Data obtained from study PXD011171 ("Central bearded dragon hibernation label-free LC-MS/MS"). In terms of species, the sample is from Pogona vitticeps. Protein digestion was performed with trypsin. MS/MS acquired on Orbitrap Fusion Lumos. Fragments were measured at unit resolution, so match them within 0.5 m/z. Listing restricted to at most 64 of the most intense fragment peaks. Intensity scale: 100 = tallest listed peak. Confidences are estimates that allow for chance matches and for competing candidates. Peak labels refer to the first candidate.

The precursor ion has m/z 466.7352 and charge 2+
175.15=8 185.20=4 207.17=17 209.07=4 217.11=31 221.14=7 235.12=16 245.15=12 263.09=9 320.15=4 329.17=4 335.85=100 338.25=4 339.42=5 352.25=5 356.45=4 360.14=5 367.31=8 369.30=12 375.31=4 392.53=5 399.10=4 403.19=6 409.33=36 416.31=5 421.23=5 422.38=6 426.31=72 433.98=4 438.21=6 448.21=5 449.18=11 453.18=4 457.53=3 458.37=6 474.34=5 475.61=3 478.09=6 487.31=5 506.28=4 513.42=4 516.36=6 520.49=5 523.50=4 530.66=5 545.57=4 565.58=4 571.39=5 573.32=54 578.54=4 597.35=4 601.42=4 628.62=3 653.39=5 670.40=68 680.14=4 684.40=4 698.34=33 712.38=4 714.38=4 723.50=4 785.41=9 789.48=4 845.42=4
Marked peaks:
- y6++, 335.85
- y4+, 426.31
- y6+, 670.40
- y5+, 573.32
- a2+, 235.12
- y3+, 369.30
- b2-H2O+, 245.15
- y7+, 785.41
- b2+, 263.09
- y1+, 175.15
- b3+, 360.14
- y3-NH3+, 352.25
- y6-NH3+, 653.39
Top hit: FDPFGPPR
Est. probability: 0.99
Elemental formula: C45H61N11O11
Calculated mass: 931.4552 Da
Error: +0.7 ppm
Cleavages seen: 6 of 7
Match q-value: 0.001
Source protein: Proteasome inhibitor PI31 subunit (PSMF1, A0A6J0SCR7)
Residues: 246-253
Residues whose order the peaks leave open: none